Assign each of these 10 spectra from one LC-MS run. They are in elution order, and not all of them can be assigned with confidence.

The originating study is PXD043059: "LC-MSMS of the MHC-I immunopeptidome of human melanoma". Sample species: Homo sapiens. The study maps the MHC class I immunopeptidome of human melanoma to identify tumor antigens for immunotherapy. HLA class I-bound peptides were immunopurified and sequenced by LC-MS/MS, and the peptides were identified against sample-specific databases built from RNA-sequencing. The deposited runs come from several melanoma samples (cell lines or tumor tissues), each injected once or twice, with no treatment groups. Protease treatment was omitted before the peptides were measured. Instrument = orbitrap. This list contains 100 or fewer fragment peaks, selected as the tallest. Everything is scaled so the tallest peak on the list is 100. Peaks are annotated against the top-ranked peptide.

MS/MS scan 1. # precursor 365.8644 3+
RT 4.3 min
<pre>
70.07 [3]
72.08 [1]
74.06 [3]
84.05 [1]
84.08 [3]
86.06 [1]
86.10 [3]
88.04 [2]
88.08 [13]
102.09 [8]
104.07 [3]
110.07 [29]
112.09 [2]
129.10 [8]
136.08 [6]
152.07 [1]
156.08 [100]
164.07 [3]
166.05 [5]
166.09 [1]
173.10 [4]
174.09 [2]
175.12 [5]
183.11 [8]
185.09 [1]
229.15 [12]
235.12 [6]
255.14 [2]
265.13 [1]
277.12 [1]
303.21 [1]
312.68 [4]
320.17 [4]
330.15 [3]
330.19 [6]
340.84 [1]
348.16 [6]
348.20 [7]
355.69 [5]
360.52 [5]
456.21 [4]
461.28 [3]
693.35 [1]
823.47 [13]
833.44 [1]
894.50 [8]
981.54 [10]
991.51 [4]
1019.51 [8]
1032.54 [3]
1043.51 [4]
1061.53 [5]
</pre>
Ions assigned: [(175.12, "y1 +R"), (355.69, "y5^2"), (823.47, "y6 +L"), (894.50, "y7 +A"), (981.54, "y8 +S"), (693.35, "y5-NH3"), (174.09, "a2"), (84.05, "Q-NH3 immonium"), (86.10, "L/I immonium"), (110.07, "H immonium"), (112.09, "R-NH3 immonium")]
Peptide call: NSALNRHQR [almost certain]
Mods: none
Explained intensity: 23%
Precursor neutral mass: 1094.571 Da

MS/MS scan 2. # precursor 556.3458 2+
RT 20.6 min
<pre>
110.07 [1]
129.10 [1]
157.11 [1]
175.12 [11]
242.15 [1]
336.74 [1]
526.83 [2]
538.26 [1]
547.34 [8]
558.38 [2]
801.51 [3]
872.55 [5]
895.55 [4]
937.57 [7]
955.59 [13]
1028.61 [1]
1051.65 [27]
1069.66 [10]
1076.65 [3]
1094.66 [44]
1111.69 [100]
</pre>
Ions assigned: [(175.12, "y1 +R"), (242.15, "b3 +AAV"), (937.57, "b10"), (157.11, "y1-H2O"), (547.34, "precursor-H2O^2")]
Peptide call: AAVAAVAARRR [about even]
Precursor neutral mass: 1110.677 Da

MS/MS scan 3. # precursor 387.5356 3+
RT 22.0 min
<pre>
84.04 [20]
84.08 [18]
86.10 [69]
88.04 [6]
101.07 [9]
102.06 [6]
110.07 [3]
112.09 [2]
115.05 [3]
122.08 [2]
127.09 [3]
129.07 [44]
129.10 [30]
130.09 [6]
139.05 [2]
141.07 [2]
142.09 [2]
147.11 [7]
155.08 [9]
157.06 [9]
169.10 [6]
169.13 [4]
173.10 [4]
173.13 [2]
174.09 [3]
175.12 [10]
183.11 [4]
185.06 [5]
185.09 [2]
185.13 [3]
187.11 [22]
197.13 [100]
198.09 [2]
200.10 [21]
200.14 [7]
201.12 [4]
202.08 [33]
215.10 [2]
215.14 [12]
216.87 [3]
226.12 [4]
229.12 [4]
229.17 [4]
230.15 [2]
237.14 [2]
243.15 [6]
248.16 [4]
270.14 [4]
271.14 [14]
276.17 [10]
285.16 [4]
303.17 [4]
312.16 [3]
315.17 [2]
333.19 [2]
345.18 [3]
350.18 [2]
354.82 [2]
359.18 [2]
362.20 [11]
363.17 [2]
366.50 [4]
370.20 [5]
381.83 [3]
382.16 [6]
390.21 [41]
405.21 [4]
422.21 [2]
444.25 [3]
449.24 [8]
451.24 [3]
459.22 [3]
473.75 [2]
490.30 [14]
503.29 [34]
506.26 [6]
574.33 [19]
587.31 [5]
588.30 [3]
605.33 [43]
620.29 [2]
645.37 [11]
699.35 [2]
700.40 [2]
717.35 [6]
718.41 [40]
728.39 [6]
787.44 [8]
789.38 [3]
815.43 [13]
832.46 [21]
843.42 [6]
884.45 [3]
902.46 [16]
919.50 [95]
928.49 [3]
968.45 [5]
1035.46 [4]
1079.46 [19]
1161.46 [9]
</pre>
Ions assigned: [(175.12, "y1 +R"), (276.17, "y2 +T"), (405.21, "y3 +E"), (506.26, "y4 +T"), (620.29, "y5 +N"), (717.35, "y6 +P"), (359.18, "y6^2"), (473.75, "y8^2 +KT"), (215.10, "b2 +DV"), (444.25, "b4 +KT"), (699.35, "y6-H2O"), (350.18, "y6-H2O^2"), (928.49, "y8-H2O"), (88.04, "a1"), (187.11, "a2"), (84.04, "E-H2O immonium"), (84.08, "K-NH3 immonium"), (102.06, "E immonium"), (112.09, "R-NH3 immonium")]
Peptide call: DVKTPNTETR [highly likely]
Mods: none
Explained intensity: 12%
Precursor neutral mass: 1159.585 Da

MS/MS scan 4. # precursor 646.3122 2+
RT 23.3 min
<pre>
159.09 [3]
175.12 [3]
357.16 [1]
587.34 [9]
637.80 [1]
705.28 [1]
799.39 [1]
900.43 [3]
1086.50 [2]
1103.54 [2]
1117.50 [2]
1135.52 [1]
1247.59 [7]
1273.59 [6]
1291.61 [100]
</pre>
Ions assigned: [(175.12, "y1 +R"), (587.34, "y5"), (1103.54, "y9"), (705.28, "b6"), (1117.50, "b10"), (799.39, "y7-NH3"), (900.43, "y8-NH3"), (1086.50, "y9-NH3"), (357.16, "b3-H2O"), (637.80, "precursor-NH3^2"), (1291.61, "precursor"), (159.09, "W immonium")]
Peptide call: TSWTNDQGARR [highly likely]
Mods: none
Explained intensity: 90%
Precursor neutral mass: 1290.610 Da

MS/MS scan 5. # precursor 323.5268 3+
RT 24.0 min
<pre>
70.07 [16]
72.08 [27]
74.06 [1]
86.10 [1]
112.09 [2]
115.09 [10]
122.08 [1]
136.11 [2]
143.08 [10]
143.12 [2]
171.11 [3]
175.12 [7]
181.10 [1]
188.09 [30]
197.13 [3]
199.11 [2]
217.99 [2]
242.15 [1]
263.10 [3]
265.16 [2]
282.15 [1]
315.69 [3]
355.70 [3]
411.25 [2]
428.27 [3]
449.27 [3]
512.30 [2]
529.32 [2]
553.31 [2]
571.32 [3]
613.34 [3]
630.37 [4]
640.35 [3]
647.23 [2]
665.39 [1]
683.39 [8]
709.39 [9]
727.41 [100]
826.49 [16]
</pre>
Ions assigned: [(175.12, "y1 +R"), (428.27, "y3 +PR"), (529.32, "y4 +T"), (265.16, "y4^2"), (630.37, "y5 +T"), (315.69, "y5^2"), (727.41, "y6 +P"), (826.49, "y7 +V"), (449.27, "y8^2 +A"), (143.08, "b2 +AA"), (242.15, "b3 +V"), (411.25, "y3-NH3"), (512.30, "y4-NH3"), (613.34, "y5-NH3"), (355.70, "y6-NH3^2"), (115.09, "a2"), (143.12, "internal-AV-CO"), (171.11, "internal-AV"), (181.10, "internal-PT-H2O"), (197.13, "internal-VP"), (199.11, "internal-PT"), (553.31, "internal-PTTPR"), (70.07, "P immonium"), (72.08, "V immonium"), (74.06, "T immonium"), (112.09, "R-NH3 immonium")]
Peptide call: AAVPTTPRR [almost certain]
Mods: none
Explained intensity: 78%
Precursor neutral mass: 967.559 Da

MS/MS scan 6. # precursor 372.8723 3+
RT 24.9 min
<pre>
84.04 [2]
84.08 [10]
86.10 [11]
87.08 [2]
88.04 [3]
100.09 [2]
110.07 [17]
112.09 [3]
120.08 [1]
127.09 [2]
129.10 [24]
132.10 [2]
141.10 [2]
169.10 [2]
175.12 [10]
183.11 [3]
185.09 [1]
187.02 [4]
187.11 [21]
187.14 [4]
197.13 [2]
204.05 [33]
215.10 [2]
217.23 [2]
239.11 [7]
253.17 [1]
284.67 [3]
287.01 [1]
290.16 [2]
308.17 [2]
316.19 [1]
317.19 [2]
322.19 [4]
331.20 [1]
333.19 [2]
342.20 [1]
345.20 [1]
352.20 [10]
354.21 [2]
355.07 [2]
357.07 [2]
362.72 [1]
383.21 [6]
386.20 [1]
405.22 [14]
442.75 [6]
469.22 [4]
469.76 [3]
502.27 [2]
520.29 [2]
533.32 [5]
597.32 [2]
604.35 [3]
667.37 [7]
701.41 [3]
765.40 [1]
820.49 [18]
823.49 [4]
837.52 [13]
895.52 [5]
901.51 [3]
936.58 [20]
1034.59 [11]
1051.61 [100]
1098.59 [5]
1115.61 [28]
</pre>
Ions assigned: [(175.12, "y1 +R"), (322.19, "y2 +F"), (469.22, "y3 +M(+15.99)"), (597.32, "y4 +K"), (765.40, "y6 +PA"), (383.21, "y6^2"), (239.11, "b2 +HT"), (352.20, "b3 +I"), (520.29, "b5 +PA"), (405.22, "y3-CH4SO"), (533.32, "y4-CH4SO"), (604.35, "y5-CH4SO"), (701.41, "y6-CH4SO"), (502.27, "b5-H2O"), (84.08, "K-NH3 immonium"), (86.10, "L/I immonium"), (110.07, "H immonium"), (112.09, "R-NH3 immonium"), (120.08, "F immonium")]
Peptide call: HTIPAKM(+15.99)FR [almost certain]
Mods: oxidation on M7
Explained intensity: 24%
Precursor neutral mass: 1115.595 Da

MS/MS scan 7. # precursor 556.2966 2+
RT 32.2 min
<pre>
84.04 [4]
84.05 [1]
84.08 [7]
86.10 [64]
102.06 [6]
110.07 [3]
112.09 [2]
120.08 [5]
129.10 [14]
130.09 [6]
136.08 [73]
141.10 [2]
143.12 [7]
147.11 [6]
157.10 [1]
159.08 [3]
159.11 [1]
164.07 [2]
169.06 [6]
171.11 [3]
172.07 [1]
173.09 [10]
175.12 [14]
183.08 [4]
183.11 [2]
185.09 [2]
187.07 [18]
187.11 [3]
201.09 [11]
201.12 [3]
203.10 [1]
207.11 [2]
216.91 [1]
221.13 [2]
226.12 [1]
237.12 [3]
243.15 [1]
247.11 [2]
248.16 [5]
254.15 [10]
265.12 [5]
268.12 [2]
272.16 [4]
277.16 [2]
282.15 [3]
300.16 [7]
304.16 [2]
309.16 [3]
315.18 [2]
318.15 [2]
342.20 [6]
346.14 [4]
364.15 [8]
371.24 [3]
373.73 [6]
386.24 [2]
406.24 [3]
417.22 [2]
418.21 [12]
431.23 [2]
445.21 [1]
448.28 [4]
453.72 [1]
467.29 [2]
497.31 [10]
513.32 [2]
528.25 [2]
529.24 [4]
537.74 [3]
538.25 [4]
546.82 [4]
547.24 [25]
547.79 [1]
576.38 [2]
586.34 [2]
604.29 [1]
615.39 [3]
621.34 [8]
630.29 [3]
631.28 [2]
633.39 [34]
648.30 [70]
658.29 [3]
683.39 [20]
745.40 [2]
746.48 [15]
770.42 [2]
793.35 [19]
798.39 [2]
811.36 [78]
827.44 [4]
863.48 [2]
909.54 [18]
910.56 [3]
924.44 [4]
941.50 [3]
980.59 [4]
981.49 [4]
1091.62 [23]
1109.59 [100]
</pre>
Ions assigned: [(175.12, "y1 +R"), (586.34, "y5"), (683.39, "y6 +P"), (342.20, "y6^2"), (770.42, "y7 +S"), (827.44, "y8 +G"), (941.50, "y9 +N"), (171.11, "b2 +GI"), (143.12, "a2"), (547.79, "precursor-NH3^2"), (84.04, "Q-NH3 immonium"), (86.10, "L/I immonium"), (112.09, "R-NH3 immonium")]
Peptide call: GINGSPPVSQR [highly likely]
Mods: none
Explained intensity: 15%
Precursor neutral mass: 1110.579 Da

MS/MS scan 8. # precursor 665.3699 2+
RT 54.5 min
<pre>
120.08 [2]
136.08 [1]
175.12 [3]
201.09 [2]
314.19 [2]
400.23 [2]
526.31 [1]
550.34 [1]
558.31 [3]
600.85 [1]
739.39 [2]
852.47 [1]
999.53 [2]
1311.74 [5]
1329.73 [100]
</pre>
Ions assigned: [(175.12, "y1 +R"), (400.23, "y3 +PQ"), (314.19, "y5^2 +AR"), (600.85, "y10^2"), (201.09, "b2 +EA"), (739.39, "y6-NH3"), (852.47, "y7-NH3"), (999.53, "y8-NH3"), (1329.73, "precursor"), (120.08, "F immonium")]
Peptide call: EAIFLEARPQR [highly likely]
Mods: none
Explained intensity: 91%
Precursor neutral mass: 1328.725 Da

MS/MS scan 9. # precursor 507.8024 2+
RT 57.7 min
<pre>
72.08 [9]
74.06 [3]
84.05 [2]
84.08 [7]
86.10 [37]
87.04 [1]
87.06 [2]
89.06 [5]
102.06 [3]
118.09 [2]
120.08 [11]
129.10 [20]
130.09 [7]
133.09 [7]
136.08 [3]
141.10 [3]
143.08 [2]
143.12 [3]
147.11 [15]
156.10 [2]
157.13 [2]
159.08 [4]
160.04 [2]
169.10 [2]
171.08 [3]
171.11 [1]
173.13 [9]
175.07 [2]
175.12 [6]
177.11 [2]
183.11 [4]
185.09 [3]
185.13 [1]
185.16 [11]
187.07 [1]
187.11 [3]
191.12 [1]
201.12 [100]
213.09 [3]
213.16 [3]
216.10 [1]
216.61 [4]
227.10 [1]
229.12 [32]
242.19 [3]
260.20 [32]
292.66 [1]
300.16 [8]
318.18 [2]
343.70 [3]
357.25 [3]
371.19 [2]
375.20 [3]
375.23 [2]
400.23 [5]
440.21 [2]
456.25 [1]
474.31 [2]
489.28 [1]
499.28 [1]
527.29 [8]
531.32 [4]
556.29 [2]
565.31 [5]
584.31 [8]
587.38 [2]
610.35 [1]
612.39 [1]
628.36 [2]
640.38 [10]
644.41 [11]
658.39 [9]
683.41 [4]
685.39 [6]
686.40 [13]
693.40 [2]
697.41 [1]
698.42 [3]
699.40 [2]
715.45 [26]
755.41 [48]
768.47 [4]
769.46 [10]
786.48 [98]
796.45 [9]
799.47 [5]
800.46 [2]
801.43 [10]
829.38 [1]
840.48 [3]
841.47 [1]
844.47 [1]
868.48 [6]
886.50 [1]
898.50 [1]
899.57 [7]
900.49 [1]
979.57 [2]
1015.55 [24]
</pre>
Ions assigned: [(147.11, "y1 +K"), (260.20, "y2 +L"), (531.32, "y4 +RD"), (644.41, "y5 +L"), (715.45, "y6 +A"), (786.48, "y7 +A"), (899.57, "y8 +I"), (229.12, "b2 +DI"), (300.16, "b3 +A"), (371.19, "b4 +A"), (640.38, "b6 +LR"), (755.41, "b7 +D"), (868.48, "b8 +L"), (129.10, "y1-H2O"), (130.09, "y1-NH3"), (242.19, "y2-H2O"), (698.42, "y6-NH3"), (768.47, "y7-H2O"), (769.46, "y7-NH3"), (201.12, "a2"), (499.28, "precursor-NH3^2"), (143.08, "internal-AA"), (157.13, "internal-IA-CO"), (185.13, "internal-IA"), (456.25, "internal-ALRD"), (84.08, "K-NH3 immonium"), (86.10, "L/I immonium")]
Peptide call: DIAALRDLK [almost certain]
Mods: none
Explained intensity: 64%
Precursor neutral mass: 1013.590 Da

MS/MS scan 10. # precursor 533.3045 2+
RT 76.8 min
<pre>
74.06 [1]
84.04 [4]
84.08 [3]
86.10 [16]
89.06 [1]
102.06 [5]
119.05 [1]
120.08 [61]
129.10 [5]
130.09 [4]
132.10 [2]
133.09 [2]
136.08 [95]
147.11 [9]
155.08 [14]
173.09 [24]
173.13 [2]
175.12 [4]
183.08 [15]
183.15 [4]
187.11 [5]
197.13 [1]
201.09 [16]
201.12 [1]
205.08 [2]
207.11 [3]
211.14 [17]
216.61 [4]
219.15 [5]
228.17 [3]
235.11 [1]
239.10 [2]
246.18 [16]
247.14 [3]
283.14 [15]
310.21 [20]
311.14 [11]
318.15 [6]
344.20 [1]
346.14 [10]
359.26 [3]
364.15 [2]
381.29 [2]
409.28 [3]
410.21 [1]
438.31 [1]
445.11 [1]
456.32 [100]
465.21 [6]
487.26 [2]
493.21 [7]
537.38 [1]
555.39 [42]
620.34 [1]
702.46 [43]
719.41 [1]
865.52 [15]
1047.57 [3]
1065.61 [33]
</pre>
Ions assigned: [(147.11, "y1 +K"), (246.18, "y2 +V"), (359.26, "y3 +L"), (456.32, "y4 +P"), (555.39, "y5 +V"), (702.46, "y6 +F"), (865.52, "y7 +Y"), (201.09, "b2 +EA"), (364.15, "b3 +Y"), (129.10, "y1-H2O"), (130.09, "y1-NH3"), (228.17, "y2-H2O"), (438.31, "y4-H2O"), (183.08, "b2-H2O"), (346.14, "b3-H2O"), (493.21, "b4-H2O"), (102.06, "a1"), (173.09, "a2"), (183.15, "internal-PL-CO"), (197.13, "internal-VP"), (207.11, "internal-AY-CO"), (211.14, "internal-PL"), (219.15, "internal-FV-CO"), (235.11, "internal-AY"), (247.14, "internal-FV"), (283.14, "internal-YF-CO"), (310.21, "internal-VPL"), (311.14, "internal-YF"), (344.20, "internal-FVP"), (409.28, "internal-VPLV"), (410.21, "internal-YFV"), (84.04, "E-H2O immonium"), (84.08, "K-NH3 immonium"), (86.10, "L/I immonium"), (120.08, "F immonium"), (136.08, "Y immonium")]
Peptide call: EAYFVPLVK [almost certain]
Mods: none
Explained intensity: 86%
Precursor neutral mass: 1064.594 Da